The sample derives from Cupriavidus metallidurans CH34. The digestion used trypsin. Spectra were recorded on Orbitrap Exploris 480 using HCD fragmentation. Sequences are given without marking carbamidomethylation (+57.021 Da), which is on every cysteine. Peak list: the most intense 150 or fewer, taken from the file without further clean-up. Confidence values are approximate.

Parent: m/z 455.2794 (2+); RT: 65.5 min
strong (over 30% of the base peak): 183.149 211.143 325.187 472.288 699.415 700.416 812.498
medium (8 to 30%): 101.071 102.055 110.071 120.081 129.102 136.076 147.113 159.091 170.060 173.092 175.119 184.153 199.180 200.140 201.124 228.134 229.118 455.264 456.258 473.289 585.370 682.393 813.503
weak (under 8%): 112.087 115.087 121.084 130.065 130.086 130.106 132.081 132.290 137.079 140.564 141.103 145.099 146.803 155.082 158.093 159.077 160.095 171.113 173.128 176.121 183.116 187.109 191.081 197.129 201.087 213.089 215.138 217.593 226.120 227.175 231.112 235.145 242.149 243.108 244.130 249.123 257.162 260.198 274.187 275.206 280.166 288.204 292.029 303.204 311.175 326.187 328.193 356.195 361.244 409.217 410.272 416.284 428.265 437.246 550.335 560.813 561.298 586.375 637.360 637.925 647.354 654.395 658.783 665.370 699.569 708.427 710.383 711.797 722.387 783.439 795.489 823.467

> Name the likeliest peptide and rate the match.
PLNLPTVR (99%)

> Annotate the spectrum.
112.087  imm(R-NH3)
158.093  y1-NH3
173.128  internal TV-CO
175.119  y1
176.121  y1 iso1
183.149  a2
184.153  a2 iso1
201.124  internal TV
211.143  b2
228.134  y4-NH3++
257.162  y2-NH3
274.187  y2
325.187  b3
326.187  b3 iso1
472.288  y4
473.289  y4 iso1
585.370  y5
586.375  y5 iso1
682.393  y6-NH3
699.415  y6
700.416  y6 iso1
812.498  y7
813.503  y7 iso1

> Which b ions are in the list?
b2 and b3.

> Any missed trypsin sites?
There are none.

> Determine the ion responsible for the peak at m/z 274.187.
m/z 274.187 corresponds to y2, i.e. the last 2 residues (VR), charge 1+.

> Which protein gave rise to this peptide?
Sulfur/thiosulfate oxidation protein SoxB (soxB, Q1LHT7), residues 556 to 563.